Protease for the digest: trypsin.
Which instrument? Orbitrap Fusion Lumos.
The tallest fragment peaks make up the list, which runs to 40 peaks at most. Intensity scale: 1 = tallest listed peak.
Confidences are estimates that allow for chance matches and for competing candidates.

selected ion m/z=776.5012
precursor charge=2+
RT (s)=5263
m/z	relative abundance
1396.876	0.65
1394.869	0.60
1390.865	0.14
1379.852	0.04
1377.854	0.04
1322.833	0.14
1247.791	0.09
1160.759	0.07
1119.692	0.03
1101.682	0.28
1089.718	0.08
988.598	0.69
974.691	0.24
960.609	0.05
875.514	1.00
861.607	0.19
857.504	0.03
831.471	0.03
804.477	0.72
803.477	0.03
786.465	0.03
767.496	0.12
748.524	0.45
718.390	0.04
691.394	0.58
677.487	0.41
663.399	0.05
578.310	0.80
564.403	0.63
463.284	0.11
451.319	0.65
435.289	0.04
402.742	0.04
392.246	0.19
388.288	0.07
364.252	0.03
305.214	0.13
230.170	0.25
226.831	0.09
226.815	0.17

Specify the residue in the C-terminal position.
That is lysine (K).

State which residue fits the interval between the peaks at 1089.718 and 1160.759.
The peaks are 71.041 apart, matching alanine (A) with residue mass 71.037.

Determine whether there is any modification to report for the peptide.
Yes, report a TMTpro tag on the N-terminus and a TMTpro tag on K9.

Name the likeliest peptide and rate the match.
1) (+304.21)-SADLLAILK(+304.21) | almost certain, 99%

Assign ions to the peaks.
451.319 = y1, 564.403 = y2, 677.487 = y3, 748.524 = y4, 861.607 = y5, 974.691 = y6, 1089.718 = y7, 1160.759 = y8, 392.246 = b1, 463.284 = b2, 578.310 = b3, 691.394 = b4, 804.477 = b5, 875.514 = b6, 988.598 = b7, 1101.682 = b8, 786.465 = b5-H2O, 857.504 = b6-H2O, 364.252 = a1, 435.289 = a2, 663.399 = a4, 960.609 = a7, 767.496 = parent-H2O++, 305.214 = intact tag